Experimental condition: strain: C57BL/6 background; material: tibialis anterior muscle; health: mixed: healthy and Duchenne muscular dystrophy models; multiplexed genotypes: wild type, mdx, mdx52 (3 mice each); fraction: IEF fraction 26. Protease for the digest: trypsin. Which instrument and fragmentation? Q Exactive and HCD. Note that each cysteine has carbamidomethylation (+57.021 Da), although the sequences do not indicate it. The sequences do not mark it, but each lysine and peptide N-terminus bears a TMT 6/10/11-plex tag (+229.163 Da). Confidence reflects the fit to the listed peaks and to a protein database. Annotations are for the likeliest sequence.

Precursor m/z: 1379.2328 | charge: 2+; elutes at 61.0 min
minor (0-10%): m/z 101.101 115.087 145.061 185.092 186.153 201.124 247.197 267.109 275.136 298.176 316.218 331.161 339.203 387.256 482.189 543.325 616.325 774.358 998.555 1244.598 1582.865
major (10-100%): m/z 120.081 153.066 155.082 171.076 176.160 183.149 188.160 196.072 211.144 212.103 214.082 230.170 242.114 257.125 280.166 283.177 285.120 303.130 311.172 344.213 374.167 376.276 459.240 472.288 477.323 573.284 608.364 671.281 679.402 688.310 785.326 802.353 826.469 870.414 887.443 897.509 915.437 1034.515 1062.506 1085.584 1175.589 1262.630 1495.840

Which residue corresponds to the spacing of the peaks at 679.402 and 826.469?
Subtraction gives 147.067, which matches the residue mass of phenylalanine (F) (147.068).

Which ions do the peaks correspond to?
* 688.310 = b4
* 230.170 = whole tag
* 802.353 = b5
* 459.240 = b2
* 915.437 = b6
* 477.323 = y2
* 376.276 = y1
* 1062.506 = b7
* 887.443 = a6
* 608.364 = y3
* 679.402 = y4
* 826.469 = y5
* 344.213 = b1
* 183.149 = internal-PL-CO
* 280.166 = internal-LSP-H2O
* 211.144 = internal-PL
* 1085.584 = y8
* 573.284 = b3
* 1034.515 = a7
* 120.081 = imm F
* 1175.589 = b8
* 1262.630 = b9
* 1495.840 = y12
* 785.326 = b5-NH3
* 897.509 = y6
* 671.281 = b4-NH3
* 201.124 = internal-LS
* 316.218 = a1
* 774.358 = a5
* 998.555 = y7
* 298.176 = internal-LSP
* 185.092 = internal-SP
* 1582.865 = y13

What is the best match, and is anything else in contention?
#1 NDNDNIFLSPLSISTAFAMTK | 99%

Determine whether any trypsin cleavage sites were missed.
Missed sites: 0.

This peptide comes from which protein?
Antithrombin-III (Serpinc1, P32261), residues 104 to 124.

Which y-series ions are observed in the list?
y1, y2, y3, y4, y5, y6, y7, y8, y12 and y13.

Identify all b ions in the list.
b1, b2, b3, b4, b5, b6, b7, b8 and b9.